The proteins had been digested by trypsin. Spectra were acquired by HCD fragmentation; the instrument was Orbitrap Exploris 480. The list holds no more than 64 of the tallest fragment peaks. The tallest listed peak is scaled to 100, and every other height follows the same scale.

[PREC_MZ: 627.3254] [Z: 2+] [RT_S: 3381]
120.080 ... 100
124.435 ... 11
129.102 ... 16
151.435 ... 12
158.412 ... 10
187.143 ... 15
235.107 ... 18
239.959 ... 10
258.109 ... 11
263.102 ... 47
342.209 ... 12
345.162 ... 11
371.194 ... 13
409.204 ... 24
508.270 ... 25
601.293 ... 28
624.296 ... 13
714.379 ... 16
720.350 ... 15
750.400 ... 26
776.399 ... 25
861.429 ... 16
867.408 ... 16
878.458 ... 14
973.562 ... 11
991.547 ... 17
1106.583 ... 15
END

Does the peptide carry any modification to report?
No.

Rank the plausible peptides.
FDLQEIVFDK - very strong

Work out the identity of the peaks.
120.080 = imm F, 263.102 = b2, 750.400 = y6, 508.270 = y4, 409.204 = y3, 235.107 = a2, 991.547 = y8, 129.102 = y1-H2O, 861.429 = y7-NH3, 1106.583 = y9, 878.458 = y7, 258.109 = int. QE